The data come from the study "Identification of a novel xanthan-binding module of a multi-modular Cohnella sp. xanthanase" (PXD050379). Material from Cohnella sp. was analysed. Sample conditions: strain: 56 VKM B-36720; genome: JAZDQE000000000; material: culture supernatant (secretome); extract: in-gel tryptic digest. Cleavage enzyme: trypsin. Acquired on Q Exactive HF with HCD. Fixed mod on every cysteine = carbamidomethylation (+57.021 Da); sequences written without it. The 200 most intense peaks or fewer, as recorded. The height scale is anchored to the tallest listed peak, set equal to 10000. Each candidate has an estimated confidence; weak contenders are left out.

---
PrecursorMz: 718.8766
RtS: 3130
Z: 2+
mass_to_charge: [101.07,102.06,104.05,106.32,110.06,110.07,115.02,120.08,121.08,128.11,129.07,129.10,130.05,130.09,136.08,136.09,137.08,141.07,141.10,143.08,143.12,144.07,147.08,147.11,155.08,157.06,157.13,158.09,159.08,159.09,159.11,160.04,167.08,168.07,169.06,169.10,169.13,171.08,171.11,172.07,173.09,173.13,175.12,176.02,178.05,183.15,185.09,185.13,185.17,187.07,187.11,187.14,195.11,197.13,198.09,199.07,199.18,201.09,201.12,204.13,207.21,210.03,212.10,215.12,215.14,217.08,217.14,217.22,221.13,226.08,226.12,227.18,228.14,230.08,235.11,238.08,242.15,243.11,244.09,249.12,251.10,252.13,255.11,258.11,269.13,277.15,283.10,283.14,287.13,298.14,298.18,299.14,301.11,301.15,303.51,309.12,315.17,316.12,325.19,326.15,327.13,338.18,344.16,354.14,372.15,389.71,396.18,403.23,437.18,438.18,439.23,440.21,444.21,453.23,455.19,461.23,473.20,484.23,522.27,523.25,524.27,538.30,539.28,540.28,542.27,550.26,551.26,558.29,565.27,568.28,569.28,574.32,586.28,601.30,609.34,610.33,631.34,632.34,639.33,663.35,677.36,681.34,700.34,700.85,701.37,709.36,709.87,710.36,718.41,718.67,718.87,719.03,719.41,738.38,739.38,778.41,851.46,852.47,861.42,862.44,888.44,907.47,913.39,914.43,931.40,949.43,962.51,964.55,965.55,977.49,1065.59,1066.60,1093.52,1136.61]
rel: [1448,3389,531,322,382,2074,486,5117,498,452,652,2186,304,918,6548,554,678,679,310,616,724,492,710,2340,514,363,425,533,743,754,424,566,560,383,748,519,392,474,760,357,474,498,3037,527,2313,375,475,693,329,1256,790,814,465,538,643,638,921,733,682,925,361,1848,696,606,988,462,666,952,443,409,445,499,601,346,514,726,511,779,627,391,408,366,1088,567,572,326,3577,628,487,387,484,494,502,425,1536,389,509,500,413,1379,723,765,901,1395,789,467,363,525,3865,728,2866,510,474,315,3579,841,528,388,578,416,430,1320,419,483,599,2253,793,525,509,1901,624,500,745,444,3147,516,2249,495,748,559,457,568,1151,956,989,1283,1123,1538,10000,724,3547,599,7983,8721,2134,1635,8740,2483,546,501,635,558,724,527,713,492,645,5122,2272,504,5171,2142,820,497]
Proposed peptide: EGGGATLIEAVTYR (near certain)
Chemical formula: C62H101N17O22
Calculated monoisotopic mass: 1435.7307 Da
Bond coverage: 12 of 13
Measured neutral mass: 1435.739 Da
Fragment annotation:
y1 175.12
y2 338.18
y3 439.23
y4 538.30
y5 609.34
y6 738.38
y7 851.46
y8 964.55
y9 1065.59
b2 187.07
b3 244.09
b4 301.11
b5 372.15
b6 473.20
b7 586.28
y1-NH3 158.09
b2-H2O 169.06
b3-H2O 226.08
b4-H2O 283.10
b5-H2O 354.14
b6-H2O 455.19
b7-H2O 568.28
a1 102.06
a2 159.08
a5 344.16
a7 558.29
prec-H2O++ 709.87
prec-NH3++ 710.36
prec++ 718.87
internal GA-CO 101.07
internal GA 129.07
internal AV-CO 143.12
internal AT-H2O 155.08
internal AV 171.11
internal GGG 172.07
internal AT 173.09
internal VT-CO 173.13
internal TL-CO 187.14
internal TL-H2O 197.13
internal LI-CO 199.18
internal EA 201.09
internal VT 201.12
internal TL 215.14
internal LI 227.18
internal GGGA 243.11
internal GGAT 287.13
immonium Y 136.08
immonium Y isotope 137.08
b7-H2O isotope 569.28
y6 isotope 739.38
y7 isotope 852.47
y8 isotope 965.55
y9 isotope 1066.60